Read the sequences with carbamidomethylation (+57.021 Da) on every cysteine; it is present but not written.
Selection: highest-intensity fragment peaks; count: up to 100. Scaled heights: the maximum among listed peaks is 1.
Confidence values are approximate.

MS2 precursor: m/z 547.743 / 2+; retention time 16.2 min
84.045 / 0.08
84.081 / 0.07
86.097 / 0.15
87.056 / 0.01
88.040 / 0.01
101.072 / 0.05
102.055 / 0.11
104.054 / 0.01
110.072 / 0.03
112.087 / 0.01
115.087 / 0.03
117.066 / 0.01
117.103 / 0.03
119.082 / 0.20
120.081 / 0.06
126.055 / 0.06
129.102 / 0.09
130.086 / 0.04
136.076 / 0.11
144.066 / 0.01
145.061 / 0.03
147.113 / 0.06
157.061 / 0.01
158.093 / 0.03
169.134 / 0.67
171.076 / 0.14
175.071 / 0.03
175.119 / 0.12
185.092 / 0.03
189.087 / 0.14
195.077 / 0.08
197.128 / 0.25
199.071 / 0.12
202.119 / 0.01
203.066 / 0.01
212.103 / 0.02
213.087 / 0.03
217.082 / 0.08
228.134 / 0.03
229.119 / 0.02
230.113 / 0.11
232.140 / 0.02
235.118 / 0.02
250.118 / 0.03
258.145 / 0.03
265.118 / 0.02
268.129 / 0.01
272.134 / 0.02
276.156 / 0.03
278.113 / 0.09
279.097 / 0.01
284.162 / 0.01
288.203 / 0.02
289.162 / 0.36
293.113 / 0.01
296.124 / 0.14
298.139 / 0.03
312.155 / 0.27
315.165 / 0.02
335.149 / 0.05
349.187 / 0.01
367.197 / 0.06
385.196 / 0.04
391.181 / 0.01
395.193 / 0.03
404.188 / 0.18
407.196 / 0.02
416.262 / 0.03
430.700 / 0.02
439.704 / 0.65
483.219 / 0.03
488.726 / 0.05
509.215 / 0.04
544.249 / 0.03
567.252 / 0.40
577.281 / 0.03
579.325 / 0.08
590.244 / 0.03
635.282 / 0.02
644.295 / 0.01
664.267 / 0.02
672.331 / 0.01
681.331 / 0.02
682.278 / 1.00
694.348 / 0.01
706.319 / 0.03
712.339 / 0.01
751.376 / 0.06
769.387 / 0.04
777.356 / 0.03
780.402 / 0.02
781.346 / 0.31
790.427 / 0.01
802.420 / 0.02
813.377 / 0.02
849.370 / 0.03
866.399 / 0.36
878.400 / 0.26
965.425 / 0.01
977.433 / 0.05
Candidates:
- ESPVDYDGGR, probability 99%
Calculated monoisotopic mass: 1093.4676 Da | Cleavages seen: 9 of 9 | Protein: Protein disulfide-isomerase A6 (PDIA6, Q15084) | Order not fixed by the main ion series: none
Interpreted peaks:
- y1 +R, 175.119
- y2 +G, 232.140
- y3 +G, 289.162
- y4 +D, 404.188
- y5 +Y, 567.252
- y6 +D, 682.278
- y7 +V, 781.346
- y7++, 391.181
- y8 +P, 878.400
- y8++, 439.704
- y9 +S, 965.425
- y9++, 483.219
- b2 +ES, 217.082
- y1-NH3, 158.093
- y3-NH3, 272.134
- y6-H2O, 664.267
- y8-H2O++, 430.700
- b2-H2O, 199.071
- b3-H2O, 296.124
- b4-H2O, 395.193
- a1, 102.055
- a2, 189.087
- internal PV-CO, 169.134
- internal SP, 185.092
- internal PV, 197.128
- internal DY, 279.097
- internal SPV, 284.162
- internal PVD, 312.155
- internal PVDYD, 590.244
- imm(E-H2O), 84.045
- imm(D), 88.040
- imm(R-NH3), 112.087
- imm(Y), 136.076

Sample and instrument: The biological material was derived from Homo sapiens. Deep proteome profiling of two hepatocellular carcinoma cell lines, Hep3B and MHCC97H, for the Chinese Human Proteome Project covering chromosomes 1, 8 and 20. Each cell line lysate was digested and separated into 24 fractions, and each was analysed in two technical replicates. Conditions of this sample: run type: fraction series; strain: Hep3B; material: cells; health: hepatocellular carcinoma; method: Q Exactive, data-dependent LC-MS/MS; fraction: fraction 14. Precursors were fragmented using HCD.